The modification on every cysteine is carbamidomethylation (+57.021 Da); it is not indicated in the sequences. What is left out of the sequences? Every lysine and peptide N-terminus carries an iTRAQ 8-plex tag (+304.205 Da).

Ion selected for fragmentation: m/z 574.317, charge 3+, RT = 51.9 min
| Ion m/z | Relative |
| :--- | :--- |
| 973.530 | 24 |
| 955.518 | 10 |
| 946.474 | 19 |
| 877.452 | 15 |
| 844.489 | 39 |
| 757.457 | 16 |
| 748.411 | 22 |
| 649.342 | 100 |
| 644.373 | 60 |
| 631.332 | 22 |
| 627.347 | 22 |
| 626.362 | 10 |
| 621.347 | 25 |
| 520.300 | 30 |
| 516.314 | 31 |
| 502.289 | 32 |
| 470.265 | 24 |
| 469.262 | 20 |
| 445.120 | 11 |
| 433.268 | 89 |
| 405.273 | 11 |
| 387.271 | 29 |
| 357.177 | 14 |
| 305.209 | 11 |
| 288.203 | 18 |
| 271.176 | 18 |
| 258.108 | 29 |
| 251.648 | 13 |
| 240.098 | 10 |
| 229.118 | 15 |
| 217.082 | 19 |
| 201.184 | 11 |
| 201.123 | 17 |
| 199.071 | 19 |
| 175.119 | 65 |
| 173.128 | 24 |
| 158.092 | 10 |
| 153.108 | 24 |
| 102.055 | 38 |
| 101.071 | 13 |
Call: QSEVESIQEVLR (99%)
Elemental formula: C66[13C]7H125N20[15N]O26
Calculated monoisotopic mass: 1719.9310 Da
Explained intensity: 92%
Backbone bonds with an ion: 11 of 11
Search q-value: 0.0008
From protein: Microtubule-actin cross-linking factor 1 (Macf1, D3ZHV2)
Neutral mass: 1719.929 Da
Order taken from the database: none
Annotated peaks:
ion	m/z
b3	649.342
b1	433.268
y1	175.119
y5	644.373
y7	844.489
imm(E)	102.055
b2-H2O	502.289
y4	516.314
b2	520.300
internal QE	258.108
y3	387.271
a3	621.347
internal SI-CO	173.128
y8	973.530
internal IQEV	470.265
y5-NH3	627.347
b4	748.411
b3-H2O	631.332
internal SE-H2O	199.071
b6-H2O	946.474
internal SE	217.082
y2	288.203
y2-NH3	271.176
internal SI	201.123
y6	757.457
b5	877.452
internal EV	229.118
internal QEV	357.177
imm(Q)	101.071
intact tag	305.209
a1	405.273
y1-NH3	158.092
y8-H2O	955.518
y5-H2O	626.362
internal QE-H2O	240.098

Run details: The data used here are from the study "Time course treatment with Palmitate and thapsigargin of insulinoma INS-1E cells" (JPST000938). Sample from Rattus rattus. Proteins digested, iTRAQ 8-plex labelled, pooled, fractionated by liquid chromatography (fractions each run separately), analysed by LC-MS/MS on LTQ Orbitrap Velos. The sample: material: INS-1E insulinoma cells; strain: INS-1E. Proteins were subjected to digestion with trypsin. How were the spectra acquired? On LTQ Orbitrap Velos, using HCD.